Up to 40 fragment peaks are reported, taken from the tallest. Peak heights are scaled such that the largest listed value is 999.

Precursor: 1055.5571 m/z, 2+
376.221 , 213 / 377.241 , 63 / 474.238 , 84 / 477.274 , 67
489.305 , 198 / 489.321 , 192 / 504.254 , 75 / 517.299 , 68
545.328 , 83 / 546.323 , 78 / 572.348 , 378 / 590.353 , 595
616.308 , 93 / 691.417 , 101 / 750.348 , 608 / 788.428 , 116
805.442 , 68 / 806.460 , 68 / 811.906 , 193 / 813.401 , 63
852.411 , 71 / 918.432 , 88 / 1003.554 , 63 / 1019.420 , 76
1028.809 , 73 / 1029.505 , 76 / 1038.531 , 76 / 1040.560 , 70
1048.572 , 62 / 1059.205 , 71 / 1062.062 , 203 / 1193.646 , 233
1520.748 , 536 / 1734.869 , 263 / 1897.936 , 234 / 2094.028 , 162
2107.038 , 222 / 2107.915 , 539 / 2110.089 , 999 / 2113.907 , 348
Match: VIYITPEFC(+57.02)SGNLDLLQK (prob. 0.60); else something else (prob. 0.40)
Neutral mass: 2109.100 Da
Annotated peaks: b3 376.221, b4 489.305, b5-H2O 572.348, b5 590.353, y13 1520.748, y15 1734.869, y16 1897.936, precursor 2110.089

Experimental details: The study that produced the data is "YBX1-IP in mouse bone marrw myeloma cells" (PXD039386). Organism: Mus musculus. Sample details: material: bone marrow myeloma cells; treatment: immunoprecipitation with anti-YBX1 antibody; extract: YBX1 immunoprecipitate, in-gel trypsin digest. Digestion enzyme: trypsin. The spectra come from Q Exactive HF, and fragmentation was by CID.